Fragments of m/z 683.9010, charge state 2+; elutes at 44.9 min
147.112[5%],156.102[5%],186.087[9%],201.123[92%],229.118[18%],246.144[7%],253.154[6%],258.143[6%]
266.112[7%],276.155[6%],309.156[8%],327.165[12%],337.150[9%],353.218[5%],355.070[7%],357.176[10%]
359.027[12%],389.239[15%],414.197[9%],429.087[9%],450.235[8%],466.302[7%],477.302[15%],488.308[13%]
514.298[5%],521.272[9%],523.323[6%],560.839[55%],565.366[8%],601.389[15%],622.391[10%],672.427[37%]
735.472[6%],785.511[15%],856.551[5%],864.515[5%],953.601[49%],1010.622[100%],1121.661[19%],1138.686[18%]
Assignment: DIQGPALALVLEK
Assignment confidence: 0.99
Elemental formula: C62H107N15O19; Precursor error: +0.5 ppm; Matched intensity: 80%; Bond coverage: 11 of 12; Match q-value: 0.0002; Stretches of unproven order: D1-I2
Interpreted peaks: [(147.112, "y1+"), (186.087, "int QG"), (201.123, "a2+"), (229.118, "b2+"), (258.143, "y2-H2O+"), (276.155, "y2+"), (353.218, "int PALA"), (357.176, "b3+"), (389.239, "y3+"), (414.197, "b4+"), (466.302, "int PALAL"), (477.302, "y9++"), (488.308, "y4+"), (560.839, "y11-H2O++"), (565.366, "int PALALV"), (601.389, "y5+"), (672.427, "y6+"), (785.511, "y7+"), (856.551, "y8+"), (953.601, "y9+"), (1010.622, "y10+"), (1121.661, "y11-NH3+"), (1138.686, "y11+")]

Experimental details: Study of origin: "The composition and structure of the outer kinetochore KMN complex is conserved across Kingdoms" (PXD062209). The analysed material came from Arabidopsis thaliana. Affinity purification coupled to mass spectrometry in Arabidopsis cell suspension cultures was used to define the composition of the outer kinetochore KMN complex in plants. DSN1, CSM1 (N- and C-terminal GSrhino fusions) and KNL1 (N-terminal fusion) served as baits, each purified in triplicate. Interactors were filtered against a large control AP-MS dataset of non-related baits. Arabidopsis cell cultures expressing GSrhino-tagged baits; GSrhino affinity pull-down, on-bead tryptic digestion; LC-MS/MS on Q Exactive; NSAF-based filtering against a control AP-MS dataset. Sample conditions: material: cell suspension culture; extract: GSrhino affinity purification, on-bead digest. Protease for the digest: trypsin. Data acquired on Q Exactive.